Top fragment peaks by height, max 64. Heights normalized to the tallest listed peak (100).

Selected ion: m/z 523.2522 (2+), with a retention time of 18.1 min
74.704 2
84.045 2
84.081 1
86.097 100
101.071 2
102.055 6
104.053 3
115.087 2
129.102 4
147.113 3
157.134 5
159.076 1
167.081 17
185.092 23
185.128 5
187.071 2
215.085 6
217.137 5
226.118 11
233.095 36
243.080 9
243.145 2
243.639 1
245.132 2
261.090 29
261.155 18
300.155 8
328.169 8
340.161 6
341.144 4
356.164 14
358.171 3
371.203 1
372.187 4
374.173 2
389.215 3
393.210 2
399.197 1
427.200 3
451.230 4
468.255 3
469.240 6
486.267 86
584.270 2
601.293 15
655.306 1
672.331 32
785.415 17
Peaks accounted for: y1 +K = 147.113, y2 +N = 261.155, y3 +Q = 389.215, y4 +P = 486.267, y4^2 = 243.639, y5 +D = 601.293, y6 +A = 672.331, y7 +I = 785.415, y7^2 = 393.210, b2 +EM = 261.090, b3 +I = 374.173, y1-H2O = 129.102, y2-H2O = 243.145, y3-H2O = 371.203, y3-NH3 = 372.187, y4-H2O = 468.255, y4-NH3 = 469.240, y5-NH3 = 584.270, y6-NH3 = 655.306, b2-H2O = 243.080, b3-H2O = 356.164, b4-H2O = 427.200, a1 = 102.055, a2 = 233.095, IA-CO internal = 157.134, AD-CO internal = 159.076, IA internal = 185.128, AD internal = 187.071, MI-CO internal = 217.137, PQ internal = 226.118, MI internal = 245.132, IAD internal = 300.155, PQN internal = 340.161, DPQ internal = 341.144, imm(E-H2O) = 84.045, imm(K-NH3) = 84.081, imm(L/I) = 86.097, imm(Q) = 101.071, imm(M) = 104.053
Interpretation: EMIADPQNK, 0.99
PTMs: none
Molecular formula: C43H72N12O16S
Theoretical neutral mass: 1044.4910 Da
Error: -1.1 ppm
Intensity explained: 88%
Bonds covered: 7 of 8
Protein: Citrate synthase (Pden_3716, A1B8D9)
Protein positions: 400-408
Taxon: Paracoccus denitrificans

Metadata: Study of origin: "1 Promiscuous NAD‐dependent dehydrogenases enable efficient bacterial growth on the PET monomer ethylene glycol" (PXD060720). Sample origin: Paracoccus denitrificans SD1. Sample conditions: material: cells. Cleaved with trypsin. MS2 spectra: HCD, acquired on Orbitrap Exploris 480.